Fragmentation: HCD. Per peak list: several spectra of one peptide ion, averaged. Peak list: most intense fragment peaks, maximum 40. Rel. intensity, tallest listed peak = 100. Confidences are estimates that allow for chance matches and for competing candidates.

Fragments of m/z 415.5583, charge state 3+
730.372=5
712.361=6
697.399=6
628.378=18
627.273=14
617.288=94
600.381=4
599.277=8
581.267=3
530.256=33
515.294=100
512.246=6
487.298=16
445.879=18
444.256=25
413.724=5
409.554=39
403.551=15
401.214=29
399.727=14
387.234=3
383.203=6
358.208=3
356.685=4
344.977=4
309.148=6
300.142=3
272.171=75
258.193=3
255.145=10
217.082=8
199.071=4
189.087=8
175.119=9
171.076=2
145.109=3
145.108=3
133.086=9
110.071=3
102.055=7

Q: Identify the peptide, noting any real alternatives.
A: (+144.10)-LEGALSEEPR
Posterior probability: 0.99
Other candidates: none

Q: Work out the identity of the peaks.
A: 175.12: y1, 272.17: y2, 401.21: y3, 530.26: y4, 617.29: y5, 309.15: y5^2, 730.37: y6, 258.19: b1, 387.23: b2, 444.26: b3, 515.29: b4, 628.38: b5, 255.15: y2-NH3, 383.20: y3-H2O, 512.25: y4-H2O, 599.28: y5-H2O, 300.14: y5-H2O^2, 712.36: y6-H2O, 356.69: y6-H2O^2, 697.40: b6-H2O, 487.30: a4, 600.38: a5, 409.55: precursor-H2O^3, 189.09: SE-CO internal, 199.07: SE-H2O internal, 217.08: SE internal, 102.06: immonium E, 145.11: whole tag

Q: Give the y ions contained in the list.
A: y1, y2, y3, y4, y5 and y6.

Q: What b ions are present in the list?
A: b1, b2, b3, b4 and b5.

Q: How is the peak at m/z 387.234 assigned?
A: m/z 387.234 represents b2, namely the first 2 residues (LE), charge 1+.